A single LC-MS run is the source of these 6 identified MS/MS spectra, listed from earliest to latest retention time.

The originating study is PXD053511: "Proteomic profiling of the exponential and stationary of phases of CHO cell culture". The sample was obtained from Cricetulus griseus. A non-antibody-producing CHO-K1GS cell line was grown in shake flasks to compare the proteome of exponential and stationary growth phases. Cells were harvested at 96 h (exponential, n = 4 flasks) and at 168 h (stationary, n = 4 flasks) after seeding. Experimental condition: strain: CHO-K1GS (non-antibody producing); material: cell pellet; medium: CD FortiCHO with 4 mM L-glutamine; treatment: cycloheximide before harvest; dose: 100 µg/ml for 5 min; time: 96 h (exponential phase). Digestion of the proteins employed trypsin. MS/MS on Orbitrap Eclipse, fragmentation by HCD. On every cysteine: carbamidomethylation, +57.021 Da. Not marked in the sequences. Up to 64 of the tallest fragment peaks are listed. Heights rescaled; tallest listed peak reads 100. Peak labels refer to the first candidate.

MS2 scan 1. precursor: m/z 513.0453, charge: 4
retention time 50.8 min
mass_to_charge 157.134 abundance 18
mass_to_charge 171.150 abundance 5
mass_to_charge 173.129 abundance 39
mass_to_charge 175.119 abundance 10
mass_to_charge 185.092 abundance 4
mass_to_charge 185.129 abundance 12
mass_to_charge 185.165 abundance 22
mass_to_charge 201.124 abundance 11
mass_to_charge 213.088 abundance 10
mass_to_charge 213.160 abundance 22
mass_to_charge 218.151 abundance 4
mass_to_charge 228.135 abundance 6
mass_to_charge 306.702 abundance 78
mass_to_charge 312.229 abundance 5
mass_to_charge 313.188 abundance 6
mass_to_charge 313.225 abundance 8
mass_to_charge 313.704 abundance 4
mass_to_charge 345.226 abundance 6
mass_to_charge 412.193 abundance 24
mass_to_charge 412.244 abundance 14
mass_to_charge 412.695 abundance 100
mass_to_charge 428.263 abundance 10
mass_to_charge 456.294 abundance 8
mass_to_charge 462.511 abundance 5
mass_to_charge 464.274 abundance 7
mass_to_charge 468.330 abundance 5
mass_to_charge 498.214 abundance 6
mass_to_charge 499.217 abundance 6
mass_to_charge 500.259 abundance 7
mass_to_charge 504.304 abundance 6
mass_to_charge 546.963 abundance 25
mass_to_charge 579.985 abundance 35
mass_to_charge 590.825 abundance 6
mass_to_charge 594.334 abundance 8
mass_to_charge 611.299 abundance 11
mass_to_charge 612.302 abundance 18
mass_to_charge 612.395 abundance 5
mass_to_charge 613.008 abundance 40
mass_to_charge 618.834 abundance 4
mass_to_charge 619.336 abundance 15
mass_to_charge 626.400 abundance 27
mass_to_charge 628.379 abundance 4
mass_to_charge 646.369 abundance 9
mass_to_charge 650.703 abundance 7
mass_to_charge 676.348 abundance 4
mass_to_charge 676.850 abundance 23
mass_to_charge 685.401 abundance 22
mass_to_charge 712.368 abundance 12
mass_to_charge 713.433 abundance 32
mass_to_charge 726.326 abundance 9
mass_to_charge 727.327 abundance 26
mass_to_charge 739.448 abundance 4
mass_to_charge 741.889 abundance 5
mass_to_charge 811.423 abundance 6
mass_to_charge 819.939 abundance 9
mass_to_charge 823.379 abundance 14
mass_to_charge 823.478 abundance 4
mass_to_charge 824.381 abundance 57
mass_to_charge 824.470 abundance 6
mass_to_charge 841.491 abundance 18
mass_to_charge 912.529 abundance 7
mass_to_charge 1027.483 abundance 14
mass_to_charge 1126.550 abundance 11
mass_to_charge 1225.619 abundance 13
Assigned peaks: y1 = 175.119 | a2 = 185.165 | b2 = 213.160 | VGA internal = 228.135 | y5^2 = 306.702 | b3 = 312.229 | y7-NH3^2 = 412.244 | y8^2 = 464.274 | b10^2 = 504.304 | y15^3 = 546.963 | y16^3 = 579.985 | y5 = 612.395 | y17^3 = 613.008 | y18^3 = 650.703 | y15-NH3^2 = 811.423 | y15^2 = 819.939 | y7-NH3 = 823.478
Candidates, best first: {"VLVVGATNRPDSLDPALRR": 0.90}
Bond coverage: 8 of 18
Taxon: Cricetulus griseus
Apparently also in the isolation window: ALQSPALGLR [z=2] - b2 = 185.129 | b3 = 313.188 | y3 = 345.226 | y6 = 626.400 | y7 = 713.433 | y8 = 841.491

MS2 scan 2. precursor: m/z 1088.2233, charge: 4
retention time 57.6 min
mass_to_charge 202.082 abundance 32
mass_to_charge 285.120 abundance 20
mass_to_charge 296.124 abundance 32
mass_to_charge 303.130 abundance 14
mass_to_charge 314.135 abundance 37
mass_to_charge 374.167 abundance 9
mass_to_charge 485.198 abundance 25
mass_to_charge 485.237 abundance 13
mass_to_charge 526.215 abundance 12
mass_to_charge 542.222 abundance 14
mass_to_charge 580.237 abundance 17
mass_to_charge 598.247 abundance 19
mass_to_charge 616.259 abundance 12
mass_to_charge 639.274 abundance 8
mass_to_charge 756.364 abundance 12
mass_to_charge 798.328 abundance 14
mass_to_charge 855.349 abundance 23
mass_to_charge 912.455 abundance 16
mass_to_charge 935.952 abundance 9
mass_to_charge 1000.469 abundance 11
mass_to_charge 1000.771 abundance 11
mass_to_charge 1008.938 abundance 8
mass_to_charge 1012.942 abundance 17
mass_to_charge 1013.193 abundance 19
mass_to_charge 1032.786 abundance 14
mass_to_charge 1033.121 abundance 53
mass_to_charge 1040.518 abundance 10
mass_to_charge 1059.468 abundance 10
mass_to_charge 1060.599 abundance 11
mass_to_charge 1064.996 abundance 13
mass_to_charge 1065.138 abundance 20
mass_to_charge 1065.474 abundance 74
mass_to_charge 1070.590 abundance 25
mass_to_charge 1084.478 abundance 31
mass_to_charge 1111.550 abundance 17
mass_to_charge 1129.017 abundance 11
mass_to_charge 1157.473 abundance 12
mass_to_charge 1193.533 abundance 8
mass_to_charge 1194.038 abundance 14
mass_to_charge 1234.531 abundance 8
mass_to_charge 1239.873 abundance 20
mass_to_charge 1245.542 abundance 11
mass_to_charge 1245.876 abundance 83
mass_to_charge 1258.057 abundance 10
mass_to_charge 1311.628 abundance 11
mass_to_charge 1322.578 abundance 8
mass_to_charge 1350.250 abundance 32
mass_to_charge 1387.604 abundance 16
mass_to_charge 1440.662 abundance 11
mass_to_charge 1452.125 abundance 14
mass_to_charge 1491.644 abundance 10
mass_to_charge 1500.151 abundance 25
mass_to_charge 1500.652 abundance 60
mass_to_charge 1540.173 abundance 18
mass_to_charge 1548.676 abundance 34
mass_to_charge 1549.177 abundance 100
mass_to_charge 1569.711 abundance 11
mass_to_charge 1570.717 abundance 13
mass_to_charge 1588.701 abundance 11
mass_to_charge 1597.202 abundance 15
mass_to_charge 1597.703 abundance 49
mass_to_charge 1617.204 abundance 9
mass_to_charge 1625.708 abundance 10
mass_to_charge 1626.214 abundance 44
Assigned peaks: b2 = 202.082 | b3-H2O = 285.120 | PSE-H2O internal = 296.124 | b3 = 303.130 | PSE internal = 314.135 | PDSGQ internal = 485.198 | y4 = 485.237 | PSEPD internal = 526.215 | PDSGQG internal = 542.222 | b6-H2O = 598.247 | b6 = 616.259 | y6 = 756.364 | y8 = 912.455 | y27^3 = 1032.786 | y9 = 1040.518 | y28^3 = 1065.138 | y10 = 1111.550 | y20^2 = 1129.017 | b12 = 1157.473 | y21^2 = 1193.533 | y21^2 M+1 = 1194.038 | y34^3 = 1245.542 | y22^2 = 1258.057 | y12 = 1311.628 | y23^2 = 1322.578 | y13 = 1440.662 | y26-NH3^2 = 1491.644 | y26^2 = 1500.151 | y26^2 M+1 = 1500.652 | y27-NH3^2 = 1540.173 | y27^2 = 1548.676 | y27^2 M+1 = 1549.177 | y14 = 1569.711 | y14 M+1 = 1570.717 | y28-NH3^2 = 1588.701 | y28^2 = 1597.202 | y28^2 M+1 = 1597.703 | y29-NH3^2 = 1617.204 | y29^2 = 1625.708
Candidates, best first: {"NSTPSEPDSGQGPPPEEEEEEEEATKEEAEAQGVRDHESL": 0.90}
Bond coverage: 19 of 39

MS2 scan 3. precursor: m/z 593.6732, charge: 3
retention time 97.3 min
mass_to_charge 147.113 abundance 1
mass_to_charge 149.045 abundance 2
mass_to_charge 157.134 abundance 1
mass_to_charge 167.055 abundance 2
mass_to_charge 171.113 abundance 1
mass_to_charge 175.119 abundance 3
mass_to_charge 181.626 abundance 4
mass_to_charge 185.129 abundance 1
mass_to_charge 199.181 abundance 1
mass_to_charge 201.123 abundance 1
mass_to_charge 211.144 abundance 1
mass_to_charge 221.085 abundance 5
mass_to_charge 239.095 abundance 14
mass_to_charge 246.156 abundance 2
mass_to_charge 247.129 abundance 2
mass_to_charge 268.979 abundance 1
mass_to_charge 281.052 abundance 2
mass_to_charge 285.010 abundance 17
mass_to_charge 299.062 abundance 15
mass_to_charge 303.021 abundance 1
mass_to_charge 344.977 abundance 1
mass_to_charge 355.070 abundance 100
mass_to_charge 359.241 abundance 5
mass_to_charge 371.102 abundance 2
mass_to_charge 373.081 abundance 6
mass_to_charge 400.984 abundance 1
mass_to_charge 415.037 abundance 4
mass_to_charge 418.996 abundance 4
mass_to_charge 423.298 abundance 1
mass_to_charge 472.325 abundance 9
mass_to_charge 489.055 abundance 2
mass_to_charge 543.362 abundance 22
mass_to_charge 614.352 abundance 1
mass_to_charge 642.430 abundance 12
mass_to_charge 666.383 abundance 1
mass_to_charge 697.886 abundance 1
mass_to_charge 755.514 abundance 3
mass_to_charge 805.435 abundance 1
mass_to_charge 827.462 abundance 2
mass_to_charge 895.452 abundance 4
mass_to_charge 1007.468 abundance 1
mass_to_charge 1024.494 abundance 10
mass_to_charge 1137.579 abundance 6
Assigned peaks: y1 = 175.119 | b2 = 211.144 | y2 = 246.156 | y3 = 359.241 | b4 = 423.298 | y4 = 472.325 | y5 = 543.362 | y6 = 642.430 | b6 = 666.383 | y7 = 755.514 | b8 = 895.452 | b9-NH3 = 1007.468 | b9 = 1024.494 | b10 = 1137.579
Candidates, best first: {"LPIVNENDELVAIIAR": 0.95}
Bond coverage: 11 of 15

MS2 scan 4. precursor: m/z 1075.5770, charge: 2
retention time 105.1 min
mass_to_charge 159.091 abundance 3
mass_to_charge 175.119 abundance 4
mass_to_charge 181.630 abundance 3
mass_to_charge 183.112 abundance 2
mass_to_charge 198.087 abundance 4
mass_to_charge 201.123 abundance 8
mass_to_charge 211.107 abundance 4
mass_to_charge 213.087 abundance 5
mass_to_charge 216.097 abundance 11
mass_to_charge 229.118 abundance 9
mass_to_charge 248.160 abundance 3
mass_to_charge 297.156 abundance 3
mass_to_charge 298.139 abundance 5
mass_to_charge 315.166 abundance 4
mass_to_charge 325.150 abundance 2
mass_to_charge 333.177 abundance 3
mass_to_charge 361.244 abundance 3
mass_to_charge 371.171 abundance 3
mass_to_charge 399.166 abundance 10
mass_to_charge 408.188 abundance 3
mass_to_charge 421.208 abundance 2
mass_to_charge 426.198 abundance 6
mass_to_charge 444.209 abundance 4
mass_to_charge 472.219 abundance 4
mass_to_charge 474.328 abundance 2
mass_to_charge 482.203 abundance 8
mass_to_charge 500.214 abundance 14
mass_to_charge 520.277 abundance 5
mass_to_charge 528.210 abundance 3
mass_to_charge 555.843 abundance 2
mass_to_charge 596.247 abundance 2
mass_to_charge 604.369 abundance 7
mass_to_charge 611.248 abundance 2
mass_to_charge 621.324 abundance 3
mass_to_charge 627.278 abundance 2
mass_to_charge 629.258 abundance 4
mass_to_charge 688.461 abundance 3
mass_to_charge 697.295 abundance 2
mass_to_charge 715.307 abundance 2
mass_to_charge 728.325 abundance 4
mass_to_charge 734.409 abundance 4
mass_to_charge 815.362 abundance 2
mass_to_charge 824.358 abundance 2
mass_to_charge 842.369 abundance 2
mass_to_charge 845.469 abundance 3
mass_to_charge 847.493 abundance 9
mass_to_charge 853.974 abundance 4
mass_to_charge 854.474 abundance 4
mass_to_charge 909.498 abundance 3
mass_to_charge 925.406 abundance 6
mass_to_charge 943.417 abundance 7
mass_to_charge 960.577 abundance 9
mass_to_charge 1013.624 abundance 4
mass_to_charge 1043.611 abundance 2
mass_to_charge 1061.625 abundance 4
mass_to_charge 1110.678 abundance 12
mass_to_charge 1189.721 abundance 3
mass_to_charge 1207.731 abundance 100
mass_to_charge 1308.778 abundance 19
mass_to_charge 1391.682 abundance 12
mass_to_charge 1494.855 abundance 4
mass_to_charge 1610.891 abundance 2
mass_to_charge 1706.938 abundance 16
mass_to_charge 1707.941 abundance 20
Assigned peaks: immonium W = 159.091 | SQ-H2O internal = 198.087 | a2 = 201.123 | b2-H2O = 211.107 | PD internal = 213.087 | SQ internal = 216.097 | b2 = 229.118 | y2 = 248.160 | VSQ-H2O internal = 297.156 | b3-H2O = 298.139 | VSQ internal = 315.166 | y3 = 361.244 | PDW internal = 399.166 | PPPE internal = 421.208 | b4-H2O = 426.198 | b4 = 444.209 | y4 = 474.328 | PDWT internal = 500.214 | PPPEV internal = 520.277 | y10^2 = 555.843 | y11^2 = 604.369 | PPPEVT internal = 621.324 | y6 = 688.461 | b7-H2O = 824.358 | b7 = 842.369 | y15^2 = 853.974 | y15^2 M+1 = 854.474 | b8-H2O = 925.406 | b8 = 943.417 | y9 = 1013.624 | y10 = 1110.678 | y11-H2O = 1189.721 | y11 = 1207.731 | y12 = 1308.778 | y13 = 1494.855 | y15 = 1706.938 | y15 M+1 = 1707.941
Candidates, best first: {"EVSQPDWTPPPEVTLLLTK": 0.99}
Bond coverage: 11 of 18

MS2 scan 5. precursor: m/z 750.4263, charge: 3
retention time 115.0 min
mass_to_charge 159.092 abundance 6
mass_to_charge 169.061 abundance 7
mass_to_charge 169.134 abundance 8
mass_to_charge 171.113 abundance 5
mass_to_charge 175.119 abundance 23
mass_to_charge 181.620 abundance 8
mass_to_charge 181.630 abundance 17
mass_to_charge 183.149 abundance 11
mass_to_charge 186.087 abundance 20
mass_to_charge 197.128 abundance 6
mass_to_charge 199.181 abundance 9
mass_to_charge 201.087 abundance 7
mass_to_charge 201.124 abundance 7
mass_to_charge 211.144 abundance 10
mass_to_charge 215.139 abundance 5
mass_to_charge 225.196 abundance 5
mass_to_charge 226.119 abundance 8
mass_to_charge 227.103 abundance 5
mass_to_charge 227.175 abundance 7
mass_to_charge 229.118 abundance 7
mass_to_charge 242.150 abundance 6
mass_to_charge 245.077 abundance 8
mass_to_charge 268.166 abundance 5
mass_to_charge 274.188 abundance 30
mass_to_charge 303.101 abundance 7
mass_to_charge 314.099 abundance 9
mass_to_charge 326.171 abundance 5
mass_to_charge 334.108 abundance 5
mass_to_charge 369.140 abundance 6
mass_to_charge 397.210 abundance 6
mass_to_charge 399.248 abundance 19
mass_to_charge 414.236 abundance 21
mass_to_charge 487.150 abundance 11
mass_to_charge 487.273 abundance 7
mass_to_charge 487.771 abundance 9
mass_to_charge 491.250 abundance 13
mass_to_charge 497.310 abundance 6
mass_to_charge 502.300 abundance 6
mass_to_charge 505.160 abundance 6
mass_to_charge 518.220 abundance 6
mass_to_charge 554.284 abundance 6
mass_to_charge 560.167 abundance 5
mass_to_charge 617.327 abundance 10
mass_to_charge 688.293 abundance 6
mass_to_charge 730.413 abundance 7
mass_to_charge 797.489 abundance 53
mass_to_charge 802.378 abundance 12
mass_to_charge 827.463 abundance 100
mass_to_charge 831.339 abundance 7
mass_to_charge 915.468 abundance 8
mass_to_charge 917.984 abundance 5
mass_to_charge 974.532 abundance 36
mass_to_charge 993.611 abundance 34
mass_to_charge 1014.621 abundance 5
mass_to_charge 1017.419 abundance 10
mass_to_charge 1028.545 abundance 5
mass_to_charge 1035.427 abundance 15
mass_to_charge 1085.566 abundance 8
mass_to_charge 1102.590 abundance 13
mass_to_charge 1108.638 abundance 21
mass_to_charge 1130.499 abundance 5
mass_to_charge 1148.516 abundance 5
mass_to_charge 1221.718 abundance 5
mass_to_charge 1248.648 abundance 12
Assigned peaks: b2-NH3 = 169.061 | b2 = 186.087 | y2-NH3 = 201.124 | IGA internal = 242.150 | IDP internal = 326.171 | y8^2 = 399.248 | y10^2 = 497.310 | y8 = 797.489 | b8 = 802.378 | b9 = 915.468 | y10 = 993.611 | b10 = 1028.545 | y11 = 1108.638 | y12 = 1221.718
Candidates, best first: {"GQVSEMAVLLIDPVPQIGALAK": 0.90}
Bond coverage: 7 of 21
Taxon: Cricetulus griseus
Apparently also in the isolation window: EALTDADDFGLQFPIDLDVR [z=3] - y1 = 175.119 | b2 = 201.087 | y2 = 274.188 | y4 = 502.300 | y5 = 617.327 | y6 = 730.413 | y7 = 827.463 | b8 = 831.339 | y8 = 974.532 | b10 = 1035.427 | y9 = 1102.590 | b11 = 1148.516

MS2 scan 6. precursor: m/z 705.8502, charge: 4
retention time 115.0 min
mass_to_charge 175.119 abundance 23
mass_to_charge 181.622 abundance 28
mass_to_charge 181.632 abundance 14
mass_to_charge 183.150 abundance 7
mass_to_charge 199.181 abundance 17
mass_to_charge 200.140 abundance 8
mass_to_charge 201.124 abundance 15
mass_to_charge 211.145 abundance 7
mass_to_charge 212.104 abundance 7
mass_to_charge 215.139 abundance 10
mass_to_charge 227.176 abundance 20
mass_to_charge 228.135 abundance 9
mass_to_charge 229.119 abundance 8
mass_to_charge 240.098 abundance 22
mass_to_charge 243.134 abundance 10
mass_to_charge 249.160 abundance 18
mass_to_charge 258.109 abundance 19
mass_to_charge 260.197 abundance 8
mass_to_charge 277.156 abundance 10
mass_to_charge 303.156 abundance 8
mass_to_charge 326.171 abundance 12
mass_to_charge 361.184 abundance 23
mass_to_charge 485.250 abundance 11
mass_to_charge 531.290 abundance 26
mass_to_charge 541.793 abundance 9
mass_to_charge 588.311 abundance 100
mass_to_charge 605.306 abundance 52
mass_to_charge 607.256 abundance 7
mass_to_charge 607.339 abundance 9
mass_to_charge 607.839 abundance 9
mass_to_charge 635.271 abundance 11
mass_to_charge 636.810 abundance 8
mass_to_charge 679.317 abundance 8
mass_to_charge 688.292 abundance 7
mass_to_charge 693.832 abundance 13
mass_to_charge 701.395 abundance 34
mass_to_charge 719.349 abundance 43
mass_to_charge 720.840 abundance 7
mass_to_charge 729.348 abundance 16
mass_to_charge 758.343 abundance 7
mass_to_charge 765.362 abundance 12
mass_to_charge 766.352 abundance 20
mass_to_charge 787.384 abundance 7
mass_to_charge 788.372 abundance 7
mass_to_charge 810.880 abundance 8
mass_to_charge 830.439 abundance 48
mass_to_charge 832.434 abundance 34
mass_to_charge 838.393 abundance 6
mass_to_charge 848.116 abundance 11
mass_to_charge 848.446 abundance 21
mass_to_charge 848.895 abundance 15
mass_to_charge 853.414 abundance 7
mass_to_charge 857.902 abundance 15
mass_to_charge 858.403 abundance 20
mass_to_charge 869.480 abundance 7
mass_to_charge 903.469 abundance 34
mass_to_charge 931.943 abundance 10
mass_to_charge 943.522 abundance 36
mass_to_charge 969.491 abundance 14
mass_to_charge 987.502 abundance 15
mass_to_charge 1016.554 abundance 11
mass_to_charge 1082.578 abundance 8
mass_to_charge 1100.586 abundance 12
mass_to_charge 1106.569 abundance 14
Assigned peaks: y1 = 175.119 | LGG internal = 228.135 | b2-H2O = 240.098 | b2 = 258.109 | PLD internal = 326.171 | y3 = 361.184 | y5 = 531.290 | y6 = 588.311 | y7 = 701.395 | b13^2 = 765.362 | y8 = 830.439 | b15-H2O^2 = 848.895 | b15^2 = 857.902 | b15^2 M+1 = 858.403 | y9 = 943.522
Candidates, best first: {"EQPLDDELKDAFQNAYLELGGLGER": 0.90}
Bond coverage: 10 of 24